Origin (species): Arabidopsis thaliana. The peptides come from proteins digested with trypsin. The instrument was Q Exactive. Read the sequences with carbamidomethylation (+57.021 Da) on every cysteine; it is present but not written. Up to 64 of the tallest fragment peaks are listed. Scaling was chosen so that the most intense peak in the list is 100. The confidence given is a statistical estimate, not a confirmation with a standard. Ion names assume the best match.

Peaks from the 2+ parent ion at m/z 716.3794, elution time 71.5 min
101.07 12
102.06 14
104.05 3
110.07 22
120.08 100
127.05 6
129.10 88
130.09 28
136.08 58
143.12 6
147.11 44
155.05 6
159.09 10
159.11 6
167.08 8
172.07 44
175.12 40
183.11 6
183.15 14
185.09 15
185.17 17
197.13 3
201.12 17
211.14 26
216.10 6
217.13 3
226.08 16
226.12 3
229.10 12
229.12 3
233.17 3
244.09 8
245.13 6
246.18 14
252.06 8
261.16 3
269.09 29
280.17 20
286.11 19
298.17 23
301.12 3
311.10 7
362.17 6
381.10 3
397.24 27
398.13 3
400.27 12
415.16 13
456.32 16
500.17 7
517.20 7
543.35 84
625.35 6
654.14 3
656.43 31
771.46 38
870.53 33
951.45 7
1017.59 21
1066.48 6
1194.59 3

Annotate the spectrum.
102.06 = imm. E | 120.08 = imm. F | 129.10 = y1-H2O | 130.09 = y1-NH3 | 147.11 = y1 | 155.05 = b2-NH3 | 167.08 = int PS-H2O | 172.07 = b2 | 183.11 = int SL-H2O | 183.15 = int LP-CO | 185.09 = int PS | 201.12 = int SL | 211.14 = int LP | 216.10 = int NE-CO | 226.08 = int NE-H2O | 229.12 = int DL | 244.09 = int NE | 246.18 = y2 | 269.09 = b3-NH3 | 280.17 = int LPS-H2O | 286.11 = b3 | 298.17 = int LPS | 301.12 = int GNE | 362.17 = int FVD | 397.24 = int PSLV | 398.13 = b4-NH3 | 415.16 = b4 | 543.35 = y5 | 656.43 = y6 | 771.46 = y7 | 870.53 = y8 | 1017.59 = y9

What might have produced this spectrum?
NGNEFVDLPSLVK - high, 99%

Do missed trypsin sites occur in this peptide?
None.

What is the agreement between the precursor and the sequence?
The calculated m/z equals 716.3775; accordingly, the error equals +2.6 ppm.

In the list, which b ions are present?
b2, b3 and b4.